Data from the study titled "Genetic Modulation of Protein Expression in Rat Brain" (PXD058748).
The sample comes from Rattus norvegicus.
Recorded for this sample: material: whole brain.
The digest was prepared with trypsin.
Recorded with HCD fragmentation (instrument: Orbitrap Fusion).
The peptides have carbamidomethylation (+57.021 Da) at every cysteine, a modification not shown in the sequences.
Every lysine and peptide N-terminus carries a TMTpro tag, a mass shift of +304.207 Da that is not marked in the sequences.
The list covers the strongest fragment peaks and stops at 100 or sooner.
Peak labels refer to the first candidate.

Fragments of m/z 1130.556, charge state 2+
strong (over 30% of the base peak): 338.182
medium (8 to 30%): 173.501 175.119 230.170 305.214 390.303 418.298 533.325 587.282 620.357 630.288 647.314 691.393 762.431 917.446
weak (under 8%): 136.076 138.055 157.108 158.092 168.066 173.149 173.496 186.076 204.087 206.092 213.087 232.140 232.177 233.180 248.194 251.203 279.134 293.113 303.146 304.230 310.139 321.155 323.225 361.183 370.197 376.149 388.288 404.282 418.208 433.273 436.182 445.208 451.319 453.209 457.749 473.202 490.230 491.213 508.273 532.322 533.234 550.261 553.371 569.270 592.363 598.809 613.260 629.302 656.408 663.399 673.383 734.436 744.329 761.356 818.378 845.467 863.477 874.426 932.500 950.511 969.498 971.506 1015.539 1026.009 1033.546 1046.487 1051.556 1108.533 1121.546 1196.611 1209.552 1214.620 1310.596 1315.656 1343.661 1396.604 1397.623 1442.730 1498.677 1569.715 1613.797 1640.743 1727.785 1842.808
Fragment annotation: y1 = 175.119, y2 = 338.182, y3 = 453.209, y4 = 550.261, y5 = 647.314, y6 = 761.356, y7 = 818.378, y8 = 917.446, y9 = 1046.487, y10 = 1209.552, y11 = 1310.596, y12 = 1397.623, y13 = 1498.677, y14 = 1569.715, y15 = 1640.743, y16 = 1727.785, y17 = 1842.808, b1 = 418.298, b2 = 533.325, b3 = 620.357, b4 = 691.393, b5 = 762.431, b6 = 863.477, b7 = 950.511, b8 = 1051.556, b9 = 1214.620, b10 = 1343.661, b11 = 1442.730, b13 = 1613.797, y1-H2O = 157.108, y1-NH3 = 158.092, y2-NH3 = 321.155, y3-NH3 = 436.182, y4-NH3 = 533.234, y5-H2O = 629.302, y5-NH3 = 630.288, y6-NH3 = 744.329, b4-H2O = 673.383, b6-H2O = 845.467, b7-H2O = 932.500, b8-H2O = 1033.546, b9-H2O = 1196.611, a1 = 390.303, a3 = 592.363, a4 = 663.399, a5 = 734.436, parent-H2O(2+) = 1121.546, PD internal = 213.087, YE internal = 293.113, PPD internal = 310.139, PDY internal = 376.149, PPDY internal = 473.202, immonium Y = 136.076, cleaved tag = 305.214
Top candidate: IDSAATSTYEVGNPPDYR 0.99
Modified residues: only the fixed ones | Formula: C92[13C]7H151N23[15N]2O35 | Monoisotopic mass: 2259.0980 Da | Explained intensity: 78% | Cleavages seen: 17 of 17 | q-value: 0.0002 | Organism: Rattus norvegicus | Neutral mass: 2259.097 Da